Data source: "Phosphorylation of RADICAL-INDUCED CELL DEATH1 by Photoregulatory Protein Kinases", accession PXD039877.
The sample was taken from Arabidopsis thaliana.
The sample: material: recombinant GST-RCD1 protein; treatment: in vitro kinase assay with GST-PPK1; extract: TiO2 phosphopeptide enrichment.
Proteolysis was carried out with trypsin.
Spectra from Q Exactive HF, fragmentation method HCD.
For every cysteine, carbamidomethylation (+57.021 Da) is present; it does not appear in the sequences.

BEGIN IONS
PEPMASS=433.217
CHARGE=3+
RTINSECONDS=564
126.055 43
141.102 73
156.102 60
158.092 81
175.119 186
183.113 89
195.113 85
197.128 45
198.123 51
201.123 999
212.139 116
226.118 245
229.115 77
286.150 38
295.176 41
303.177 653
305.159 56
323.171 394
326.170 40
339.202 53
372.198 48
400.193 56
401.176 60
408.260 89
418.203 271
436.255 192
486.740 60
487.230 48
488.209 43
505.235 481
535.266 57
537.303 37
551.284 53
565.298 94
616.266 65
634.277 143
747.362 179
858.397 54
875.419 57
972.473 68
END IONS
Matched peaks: a2 (201.123); y3 (303.177); y5 (505.235); int. PPQ (323.171); y4 (418.203); int. PQ (226.118); int. LPPQ (436.255); y1 (175.119); y7 (747.362); y6 (634.277); int. PPQLE (565.298); int. PP (195.113); y1-17 (158.092); b2 (229.115); y9 (972.473); y6-18 (616.266); y4-17 (401.176); y9(2+) (486.740); y8 (875.419); y10(2+) (535.266); y4-18 (400.193); y8-17 (858.397); b5 (551.284); int. PQL (339.202); int. PQ-28 (198.123); y5-18 (487.230); y5-17 (488.209); b3 (326.170); y3-17 (286.150)
Interpretation: DLPPQLESN(+0.98)GAR
How sure: 99%
Molecular formula: C54H88N16O21
Cleavages seen: 9 of 11
Residues the ladder does not order: D1-L2, G10-A11